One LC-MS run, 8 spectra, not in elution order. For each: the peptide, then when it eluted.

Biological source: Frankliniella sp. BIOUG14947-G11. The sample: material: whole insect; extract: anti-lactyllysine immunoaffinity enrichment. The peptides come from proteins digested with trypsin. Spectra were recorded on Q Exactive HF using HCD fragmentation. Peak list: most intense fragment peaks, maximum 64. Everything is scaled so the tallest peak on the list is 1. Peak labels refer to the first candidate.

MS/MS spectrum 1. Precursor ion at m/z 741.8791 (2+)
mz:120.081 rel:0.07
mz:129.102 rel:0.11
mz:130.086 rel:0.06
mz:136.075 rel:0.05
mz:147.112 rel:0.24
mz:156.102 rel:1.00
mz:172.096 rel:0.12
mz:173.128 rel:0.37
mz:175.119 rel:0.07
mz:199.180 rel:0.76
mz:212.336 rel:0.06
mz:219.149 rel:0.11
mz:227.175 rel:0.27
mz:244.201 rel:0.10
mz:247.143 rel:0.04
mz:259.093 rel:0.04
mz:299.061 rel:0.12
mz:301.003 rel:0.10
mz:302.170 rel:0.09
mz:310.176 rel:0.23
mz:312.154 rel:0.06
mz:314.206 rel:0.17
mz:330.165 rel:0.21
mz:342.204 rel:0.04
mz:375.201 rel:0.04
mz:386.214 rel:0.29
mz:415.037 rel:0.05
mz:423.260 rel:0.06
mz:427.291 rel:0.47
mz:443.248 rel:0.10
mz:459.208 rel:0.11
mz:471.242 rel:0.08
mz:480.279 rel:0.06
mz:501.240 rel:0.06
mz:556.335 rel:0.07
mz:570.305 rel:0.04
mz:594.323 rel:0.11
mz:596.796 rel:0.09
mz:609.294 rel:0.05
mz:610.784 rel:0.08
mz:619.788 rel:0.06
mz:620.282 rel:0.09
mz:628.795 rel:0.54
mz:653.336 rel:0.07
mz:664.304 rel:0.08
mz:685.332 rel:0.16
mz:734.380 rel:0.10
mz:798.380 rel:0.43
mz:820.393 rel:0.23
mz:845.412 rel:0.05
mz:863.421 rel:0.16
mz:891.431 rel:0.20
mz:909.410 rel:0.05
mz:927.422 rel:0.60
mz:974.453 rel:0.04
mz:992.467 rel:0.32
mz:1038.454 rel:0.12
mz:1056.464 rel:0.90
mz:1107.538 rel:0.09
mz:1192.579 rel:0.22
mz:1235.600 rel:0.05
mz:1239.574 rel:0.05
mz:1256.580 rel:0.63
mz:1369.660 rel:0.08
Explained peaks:
y9	1056.464
a2	199.180
y10	1256.580
y8	927.422
y10++	628.795
b3	427.291
y7	798.380
y9-CH4SO	992.467
b2	227.175
y1	147.112
y2	310.176
y10-CH4SO	1192.579
int. K[Lactyl]E	330.165
int. LK[Lactyl]	314.206
y8-CH4SO	863.421
y11++	685.332
y9-H2O	1038.454
y1-H2O	129.102
int. K[Lactyl]EE	459.208
y5	594.323
y7-CH4SO	734.380
int. LK[Lactyl]E	443.248
int. K[Lactyl]E-CO	302.170
y10-CH4SO++	596.796
y10-NH3++	620.282
y11	1369.660
y11-CH4SO++	653.336
b4	556.335
y1-NH3	130.086
y4	480.279
int. K[Lactyl]E-H2O	312.154
y10-H2O++	619.788
y3	423.260
immonium Y	136.075
y8-H2O	909.410
int. EE	259.093
Best hit: ILK[Lactyl]EEGM[Oxidation]NGLYK 90%
Elution time: 35.2 minutes

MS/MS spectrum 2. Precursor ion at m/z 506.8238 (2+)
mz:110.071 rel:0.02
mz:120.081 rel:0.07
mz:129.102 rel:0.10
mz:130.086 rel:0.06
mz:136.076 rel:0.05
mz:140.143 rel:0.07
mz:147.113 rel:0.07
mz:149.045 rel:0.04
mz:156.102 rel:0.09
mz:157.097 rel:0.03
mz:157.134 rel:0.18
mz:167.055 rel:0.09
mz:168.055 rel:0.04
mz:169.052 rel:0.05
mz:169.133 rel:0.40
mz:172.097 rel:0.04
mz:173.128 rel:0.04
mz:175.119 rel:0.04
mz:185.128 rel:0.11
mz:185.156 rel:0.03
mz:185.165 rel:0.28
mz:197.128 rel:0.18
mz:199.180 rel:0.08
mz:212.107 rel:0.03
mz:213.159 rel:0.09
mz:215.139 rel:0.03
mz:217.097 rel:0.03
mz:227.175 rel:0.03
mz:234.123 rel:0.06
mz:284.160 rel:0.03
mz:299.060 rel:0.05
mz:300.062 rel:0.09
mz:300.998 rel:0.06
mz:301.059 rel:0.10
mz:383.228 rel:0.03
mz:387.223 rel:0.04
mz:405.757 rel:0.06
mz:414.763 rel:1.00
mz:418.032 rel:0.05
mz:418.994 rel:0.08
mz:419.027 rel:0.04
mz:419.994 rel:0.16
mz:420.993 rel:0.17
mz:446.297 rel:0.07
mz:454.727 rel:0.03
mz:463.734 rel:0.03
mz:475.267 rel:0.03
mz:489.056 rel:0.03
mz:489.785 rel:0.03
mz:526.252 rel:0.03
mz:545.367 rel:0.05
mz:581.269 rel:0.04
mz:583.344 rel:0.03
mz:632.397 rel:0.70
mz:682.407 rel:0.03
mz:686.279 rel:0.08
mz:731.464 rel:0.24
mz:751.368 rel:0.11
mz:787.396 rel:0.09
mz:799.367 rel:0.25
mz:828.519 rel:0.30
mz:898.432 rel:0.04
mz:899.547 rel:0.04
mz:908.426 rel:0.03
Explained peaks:
y7++	414.763
y5	632.397
int. PV-CO	169.133
y7	828.519
y6	731.464
a2	157.134
int. PV	197.128
b2	185.128
y1-H2O	129.102
y1	147.113
y3	446.297
y1-NH3	130.086
y7-H2O++	405.757
y4	545.367
int. SVK[Lactyl]	387.223
y8	899.547
int. PVS	284.160
int. PVSV	383.228
int. PVSVK[Lactyl]	583.344
Best hit: LAPVSVK[Lactyl]VK 90%
Elution time: 34.4 minutes

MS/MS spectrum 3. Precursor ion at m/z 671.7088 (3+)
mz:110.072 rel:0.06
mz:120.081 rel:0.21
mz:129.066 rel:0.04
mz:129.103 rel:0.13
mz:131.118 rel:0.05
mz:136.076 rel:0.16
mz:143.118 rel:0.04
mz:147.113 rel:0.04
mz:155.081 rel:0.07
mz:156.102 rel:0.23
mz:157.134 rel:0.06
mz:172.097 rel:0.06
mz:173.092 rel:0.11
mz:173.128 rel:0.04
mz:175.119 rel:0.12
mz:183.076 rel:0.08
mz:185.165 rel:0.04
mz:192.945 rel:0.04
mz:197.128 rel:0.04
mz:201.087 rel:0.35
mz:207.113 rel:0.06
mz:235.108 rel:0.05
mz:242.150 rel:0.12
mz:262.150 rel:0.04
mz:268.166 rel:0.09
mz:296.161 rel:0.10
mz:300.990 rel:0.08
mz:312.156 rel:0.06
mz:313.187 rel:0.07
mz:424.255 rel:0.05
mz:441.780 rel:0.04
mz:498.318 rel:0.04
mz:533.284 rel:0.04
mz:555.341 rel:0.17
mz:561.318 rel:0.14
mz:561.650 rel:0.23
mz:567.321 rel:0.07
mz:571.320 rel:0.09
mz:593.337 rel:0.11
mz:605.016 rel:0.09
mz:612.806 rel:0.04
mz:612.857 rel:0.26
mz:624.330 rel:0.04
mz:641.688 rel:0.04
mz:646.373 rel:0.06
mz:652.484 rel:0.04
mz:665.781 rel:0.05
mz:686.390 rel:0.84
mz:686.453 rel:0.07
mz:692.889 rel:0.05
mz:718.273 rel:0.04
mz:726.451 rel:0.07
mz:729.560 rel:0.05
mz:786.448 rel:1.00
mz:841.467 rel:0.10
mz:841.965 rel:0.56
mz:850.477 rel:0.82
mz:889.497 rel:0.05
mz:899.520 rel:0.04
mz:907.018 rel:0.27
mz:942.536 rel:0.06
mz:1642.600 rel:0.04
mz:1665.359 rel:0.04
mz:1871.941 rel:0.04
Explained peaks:
y12++	786.448
y11++	686.390
y13++	850.477
y13-NH3++	841.965
b2	201.087
y14++	907.018
y10++	612.857
immonium F	120.081
y9++	555.341
y1	175.119
int. IQ	242.150
a2	173.092
b3-H2O	296.161
y13-H2O++	841.467
y14+++	605.016
b2-H2O	183.076
y13+++	567.321
int. AIQ	313.187
y6	726.451
y15++	942.536
b5-H2O	624.330
y8++	498.318
y7++	441.780
Best hit: EAIQK[Lactyl]FDNLRPLIVER 90%
Elution time: 57.2 minutes

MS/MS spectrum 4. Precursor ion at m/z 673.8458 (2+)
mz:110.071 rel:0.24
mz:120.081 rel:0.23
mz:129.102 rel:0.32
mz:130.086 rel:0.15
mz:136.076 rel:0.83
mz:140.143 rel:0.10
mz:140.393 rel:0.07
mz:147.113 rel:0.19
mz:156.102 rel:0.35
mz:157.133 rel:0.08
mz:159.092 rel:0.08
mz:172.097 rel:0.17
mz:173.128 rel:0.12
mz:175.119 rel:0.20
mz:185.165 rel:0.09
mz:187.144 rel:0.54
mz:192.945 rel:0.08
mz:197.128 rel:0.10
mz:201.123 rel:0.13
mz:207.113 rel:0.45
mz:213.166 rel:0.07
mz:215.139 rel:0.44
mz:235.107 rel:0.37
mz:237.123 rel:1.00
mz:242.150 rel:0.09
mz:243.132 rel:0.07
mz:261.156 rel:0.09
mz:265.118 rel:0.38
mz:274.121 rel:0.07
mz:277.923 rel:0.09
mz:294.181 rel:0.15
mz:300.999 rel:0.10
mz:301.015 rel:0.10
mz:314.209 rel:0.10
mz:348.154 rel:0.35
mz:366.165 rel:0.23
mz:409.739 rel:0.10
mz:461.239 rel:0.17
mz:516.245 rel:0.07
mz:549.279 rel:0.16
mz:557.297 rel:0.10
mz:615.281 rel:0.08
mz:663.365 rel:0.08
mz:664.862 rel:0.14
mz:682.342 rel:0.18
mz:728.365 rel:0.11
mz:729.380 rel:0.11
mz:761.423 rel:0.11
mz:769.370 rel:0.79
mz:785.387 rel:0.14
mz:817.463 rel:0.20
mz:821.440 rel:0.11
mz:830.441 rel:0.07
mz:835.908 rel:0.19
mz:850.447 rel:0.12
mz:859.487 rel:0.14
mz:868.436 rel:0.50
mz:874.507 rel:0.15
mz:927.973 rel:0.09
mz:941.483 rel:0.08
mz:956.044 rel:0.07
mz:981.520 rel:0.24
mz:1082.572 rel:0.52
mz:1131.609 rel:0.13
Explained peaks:
a2	237.123
immonium Y	136.076
y7	769.370
int. TL-CO	187.144
y10	1082.572
y8	868.436
int. TL	215.139
b2	265.118
b3-H2O	348.154
y1-H2O	129.102
y9	981.520
immonium F	120.081
b3	366.165
y1	147.113
y6	682.342
b4-H2O	461.239
y2	294.181
y1-NH3	130.086
int. TLV	314.209
int. TL-H2O	197.128
Best hit: TYTLVSSSDVFK 99%
Elution time: 49.5 minutes

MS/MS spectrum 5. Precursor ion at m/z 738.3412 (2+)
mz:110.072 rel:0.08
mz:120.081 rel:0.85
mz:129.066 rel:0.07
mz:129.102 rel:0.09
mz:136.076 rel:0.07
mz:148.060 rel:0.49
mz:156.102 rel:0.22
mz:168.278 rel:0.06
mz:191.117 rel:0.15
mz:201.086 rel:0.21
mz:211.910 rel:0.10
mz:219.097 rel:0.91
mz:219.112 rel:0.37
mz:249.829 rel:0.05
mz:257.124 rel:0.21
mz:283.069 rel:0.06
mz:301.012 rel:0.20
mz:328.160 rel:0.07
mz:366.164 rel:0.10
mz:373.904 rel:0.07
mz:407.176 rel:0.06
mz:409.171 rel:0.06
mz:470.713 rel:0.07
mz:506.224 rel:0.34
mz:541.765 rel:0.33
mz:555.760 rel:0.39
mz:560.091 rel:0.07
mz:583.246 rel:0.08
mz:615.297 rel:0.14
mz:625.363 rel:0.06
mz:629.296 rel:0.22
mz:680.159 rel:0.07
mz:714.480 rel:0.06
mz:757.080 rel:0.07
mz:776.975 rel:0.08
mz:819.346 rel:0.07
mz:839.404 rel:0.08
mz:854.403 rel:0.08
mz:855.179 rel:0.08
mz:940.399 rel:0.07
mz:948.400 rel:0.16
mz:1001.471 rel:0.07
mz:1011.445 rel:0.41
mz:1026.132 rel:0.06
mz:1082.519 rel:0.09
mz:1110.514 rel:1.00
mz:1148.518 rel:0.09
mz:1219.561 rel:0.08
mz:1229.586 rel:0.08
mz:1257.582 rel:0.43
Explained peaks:
b11	1110.514
y2	219.097
immonium F	120.081
y1	148.060
b12	1257.582
b10	1011.445
b11++	555.760
int. FA	219.112
b10++	506.224
b12++	629.296
b3	257.124
y2-H2O	201.086
y9	948.400
int. FA-CO	191.117
y3	366.164
y10	1148.518
a11	1082.519
immonium H	110.072
b8	839.404
a12	1229.586
y11	1219.561
b2	129.066
b4	328.160
Best hit: AGQAK[Lactyl]SHSGDVFAE 90%
Elution time: 28.8 minutes

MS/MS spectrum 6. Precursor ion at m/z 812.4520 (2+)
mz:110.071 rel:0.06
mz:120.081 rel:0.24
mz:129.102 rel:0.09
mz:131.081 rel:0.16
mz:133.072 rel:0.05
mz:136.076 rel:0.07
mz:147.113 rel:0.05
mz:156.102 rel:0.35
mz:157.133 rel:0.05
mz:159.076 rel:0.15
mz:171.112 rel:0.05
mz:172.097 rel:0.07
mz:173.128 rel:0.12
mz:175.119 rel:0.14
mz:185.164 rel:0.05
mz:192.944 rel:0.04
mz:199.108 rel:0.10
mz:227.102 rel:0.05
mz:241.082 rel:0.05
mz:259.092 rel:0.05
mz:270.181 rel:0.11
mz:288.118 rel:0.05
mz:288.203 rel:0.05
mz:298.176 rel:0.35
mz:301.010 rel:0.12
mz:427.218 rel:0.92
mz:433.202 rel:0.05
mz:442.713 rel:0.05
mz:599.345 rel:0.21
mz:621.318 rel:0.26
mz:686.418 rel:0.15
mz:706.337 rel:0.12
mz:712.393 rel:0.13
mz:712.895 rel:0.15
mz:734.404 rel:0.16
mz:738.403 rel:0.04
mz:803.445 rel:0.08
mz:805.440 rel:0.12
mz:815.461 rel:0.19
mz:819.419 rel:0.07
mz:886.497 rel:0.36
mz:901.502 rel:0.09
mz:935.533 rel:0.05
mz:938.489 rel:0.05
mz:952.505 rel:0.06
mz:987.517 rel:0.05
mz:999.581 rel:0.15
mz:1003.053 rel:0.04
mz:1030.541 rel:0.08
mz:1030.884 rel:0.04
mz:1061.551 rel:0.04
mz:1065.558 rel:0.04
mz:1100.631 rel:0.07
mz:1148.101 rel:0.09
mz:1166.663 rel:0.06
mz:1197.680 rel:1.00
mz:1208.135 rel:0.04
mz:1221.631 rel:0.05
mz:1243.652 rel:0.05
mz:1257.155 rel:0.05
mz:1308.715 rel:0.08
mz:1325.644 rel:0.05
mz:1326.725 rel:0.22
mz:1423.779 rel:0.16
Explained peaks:
y11	1197.680
b3	427.218
y8	886.497
b2	298.176
y12	1326.725
y11++	599.345
y7	815.461
y13	1423.779
y6	686.418
y13++ isotope	712.895
y9	999.581
y1	175.119
y13++	712.393
a1	173.128
a2	270.181
int. PT	199.108
prec-H2O++	803.445
y12-H2O	1308.715
y10	1100.631
int. PE	227.102
b8	938.489
int. PT-CO	171.112
y2	288.203
b6	738.403
Best hit: K[Lactyl]PEPTLAEGEVLIR 90%
Elution time: 53.2 minutes

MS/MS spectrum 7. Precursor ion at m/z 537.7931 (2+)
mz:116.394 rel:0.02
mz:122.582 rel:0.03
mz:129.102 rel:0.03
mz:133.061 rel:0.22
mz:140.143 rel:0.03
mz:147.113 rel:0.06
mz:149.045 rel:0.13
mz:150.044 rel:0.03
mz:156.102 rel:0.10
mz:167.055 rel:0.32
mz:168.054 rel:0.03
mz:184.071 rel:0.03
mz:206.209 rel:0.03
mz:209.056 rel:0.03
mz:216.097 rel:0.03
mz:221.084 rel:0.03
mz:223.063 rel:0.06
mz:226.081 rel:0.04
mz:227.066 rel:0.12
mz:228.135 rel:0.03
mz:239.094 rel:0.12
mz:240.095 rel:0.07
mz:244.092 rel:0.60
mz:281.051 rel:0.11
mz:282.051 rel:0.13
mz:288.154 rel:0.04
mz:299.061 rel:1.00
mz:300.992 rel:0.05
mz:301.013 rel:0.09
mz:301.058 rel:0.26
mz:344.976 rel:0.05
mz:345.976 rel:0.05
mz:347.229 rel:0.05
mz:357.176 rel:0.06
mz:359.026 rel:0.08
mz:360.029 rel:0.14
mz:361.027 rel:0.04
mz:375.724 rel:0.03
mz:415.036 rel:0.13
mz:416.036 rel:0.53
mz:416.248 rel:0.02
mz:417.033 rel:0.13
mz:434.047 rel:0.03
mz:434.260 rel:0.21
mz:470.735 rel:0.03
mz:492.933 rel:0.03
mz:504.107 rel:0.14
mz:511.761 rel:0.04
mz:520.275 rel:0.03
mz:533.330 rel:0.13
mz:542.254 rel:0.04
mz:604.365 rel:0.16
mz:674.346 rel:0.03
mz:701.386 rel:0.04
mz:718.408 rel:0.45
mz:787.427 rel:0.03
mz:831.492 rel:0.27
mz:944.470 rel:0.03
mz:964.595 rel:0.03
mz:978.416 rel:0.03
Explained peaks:
b2	244.092
y6	718.408
y7	831.492
y3	434.260
y5	604.365
y4	533.330
b2-NH3	227.066
y1	147.113
b3	357.176
y2	347.229
b5	542.254
b2-H2O	226.081
y6-NH3	701.386
a2	216.097
y1-H2O	129.102
y7++	416.248
Best hit: DQINAVSK[Lactyl]K 90%
Elution time: 24.0 minutes

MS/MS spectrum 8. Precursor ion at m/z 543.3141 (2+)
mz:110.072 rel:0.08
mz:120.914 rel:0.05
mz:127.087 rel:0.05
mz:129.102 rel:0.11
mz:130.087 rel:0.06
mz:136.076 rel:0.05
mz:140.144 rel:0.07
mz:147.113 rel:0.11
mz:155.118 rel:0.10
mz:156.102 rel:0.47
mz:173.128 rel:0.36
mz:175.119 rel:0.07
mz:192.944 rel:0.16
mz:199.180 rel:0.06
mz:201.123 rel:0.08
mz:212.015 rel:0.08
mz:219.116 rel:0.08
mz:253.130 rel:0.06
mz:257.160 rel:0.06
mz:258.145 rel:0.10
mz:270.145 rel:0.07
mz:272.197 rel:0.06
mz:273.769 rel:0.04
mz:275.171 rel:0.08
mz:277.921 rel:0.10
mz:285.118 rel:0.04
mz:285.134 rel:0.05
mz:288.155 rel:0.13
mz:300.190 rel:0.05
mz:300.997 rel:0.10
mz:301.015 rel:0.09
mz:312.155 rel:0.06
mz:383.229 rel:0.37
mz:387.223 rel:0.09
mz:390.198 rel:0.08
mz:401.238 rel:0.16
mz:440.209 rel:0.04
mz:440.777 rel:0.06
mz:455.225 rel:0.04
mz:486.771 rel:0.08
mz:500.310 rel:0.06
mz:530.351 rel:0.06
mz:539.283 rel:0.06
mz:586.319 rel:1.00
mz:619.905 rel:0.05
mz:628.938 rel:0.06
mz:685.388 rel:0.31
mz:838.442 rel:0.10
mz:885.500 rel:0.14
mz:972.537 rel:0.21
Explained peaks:
y5	586.319
b3-H2O	383.229
a2	173.128
y6	685.388
y8	972.537
b3	401.238
y7	885.500
int. SK[Lactyl]	288.155
y1-H2O	129.102
y1	147.113
y2-NH3	258.145
int. SK[Lactyl]V	387.223
y8++	486.771
b2	201.123
y2	275.171
y3	390.198
int. SK[Lactyl]-H2O	270.145
y2-H2O	257.160
b4	500.310
int. K[Lactyl]V-CO	272.197
int. PVD	312.155
y1-NH3	130.087
int. K[Lactyl]V	300.190
Best hit: ISK[Lactyl]VPVDQK 90%
Elution time: 26.7 minutes